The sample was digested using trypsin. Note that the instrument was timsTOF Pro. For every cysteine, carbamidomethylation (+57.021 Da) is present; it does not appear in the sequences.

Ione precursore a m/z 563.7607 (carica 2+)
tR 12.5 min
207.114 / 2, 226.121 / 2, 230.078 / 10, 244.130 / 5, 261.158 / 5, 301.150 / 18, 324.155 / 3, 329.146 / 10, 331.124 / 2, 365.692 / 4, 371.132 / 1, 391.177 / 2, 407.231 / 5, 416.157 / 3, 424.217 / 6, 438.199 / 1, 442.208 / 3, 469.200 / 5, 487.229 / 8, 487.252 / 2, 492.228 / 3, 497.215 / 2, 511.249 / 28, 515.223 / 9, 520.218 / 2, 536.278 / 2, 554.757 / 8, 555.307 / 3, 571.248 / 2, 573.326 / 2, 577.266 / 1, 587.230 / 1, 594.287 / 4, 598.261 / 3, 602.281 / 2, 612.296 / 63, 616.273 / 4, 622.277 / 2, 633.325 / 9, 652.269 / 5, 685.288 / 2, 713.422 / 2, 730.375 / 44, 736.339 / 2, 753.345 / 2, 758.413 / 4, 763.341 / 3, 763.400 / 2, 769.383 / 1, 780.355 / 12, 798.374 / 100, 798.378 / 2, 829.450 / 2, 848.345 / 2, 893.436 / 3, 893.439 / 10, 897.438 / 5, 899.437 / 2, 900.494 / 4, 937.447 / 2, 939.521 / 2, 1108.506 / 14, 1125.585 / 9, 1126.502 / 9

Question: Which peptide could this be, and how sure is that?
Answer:
1) GGDVWTSYNK	99%

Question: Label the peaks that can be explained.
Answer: [(230.078, "b3"), (244.130, "y2-NH3"), (261.158, "y2"), (301.150, "a4"), (329.146, "b4"), (391.177, "y6-NH3^2+"), (424.217, "y3"), (487.229, "a5"), (497.215, "b5-H2O"), (511.249, "y4"), (515.223, "b5"), (554.757, "prec-H2O^2+"), (594.287, "y5-H2O"), (598.261, "b6-H2O"), (612.296, "y5"), (616.273, "b6"), (685.288, "b7-H2O"), (780.355, "y6-H2O"), (798.378, "y6"), (848.345, "b8-H2O"), (897.438, "y7")]
Apparently also in the isolation window: AYYPPEPYK, 2+, precursor 564.27. Ions: y3 407.231, y5 633.325, y6 730.375, y7 893.439